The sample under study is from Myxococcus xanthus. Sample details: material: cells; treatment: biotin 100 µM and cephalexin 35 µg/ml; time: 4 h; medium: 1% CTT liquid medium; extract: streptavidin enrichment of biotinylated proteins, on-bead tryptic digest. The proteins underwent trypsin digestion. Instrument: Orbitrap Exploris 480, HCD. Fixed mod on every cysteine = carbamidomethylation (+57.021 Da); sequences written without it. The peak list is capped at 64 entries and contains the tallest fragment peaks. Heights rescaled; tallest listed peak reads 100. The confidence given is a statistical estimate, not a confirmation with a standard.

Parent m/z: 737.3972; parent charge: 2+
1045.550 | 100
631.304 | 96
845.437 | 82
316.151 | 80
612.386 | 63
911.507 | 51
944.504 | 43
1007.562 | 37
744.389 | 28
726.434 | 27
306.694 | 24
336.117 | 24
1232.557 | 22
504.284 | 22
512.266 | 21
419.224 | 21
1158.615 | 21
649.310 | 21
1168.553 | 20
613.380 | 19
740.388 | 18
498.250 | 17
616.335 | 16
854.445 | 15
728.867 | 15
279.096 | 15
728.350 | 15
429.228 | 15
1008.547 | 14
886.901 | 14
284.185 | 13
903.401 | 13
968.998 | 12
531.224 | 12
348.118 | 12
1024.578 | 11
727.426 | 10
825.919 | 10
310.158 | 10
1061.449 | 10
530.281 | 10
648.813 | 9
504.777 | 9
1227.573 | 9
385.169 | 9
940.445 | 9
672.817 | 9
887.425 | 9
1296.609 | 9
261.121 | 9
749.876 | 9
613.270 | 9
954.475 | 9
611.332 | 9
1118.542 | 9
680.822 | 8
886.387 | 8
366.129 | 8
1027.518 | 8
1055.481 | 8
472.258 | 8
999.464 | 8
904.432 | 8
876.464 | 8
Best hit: SDIITVTLPDGSQK
Estimated confidence: highly likely, 90%
Close rivals: none close
Mods: none
Theoretical neutral mass: 1472.7722 Da
Share of listed intensity explained: 38%
Source protein: Threonine--tRNA ligase (thrS, Q1D6E3)
Residues: 2-15
Organism: Myxococcus xanthus
Measured neutral mass: 1472.780 Da
Residues the ladder does not order: S1-I3, P9-D10, G11-K14
Peak annotations:
| m/z | ion |
|---|---|
| 419.224 | y4 |
| 631.304 | y6 |
| 744.389 | y7 |
| 845.437 | y8 |
| 944.504 | y9 |
| 1045.550 | y10 |
| 316.151 | b3 |
| 530.281 | b5 |
| 512.266 | b5-H2O |
| 611.332 | b6-H2O |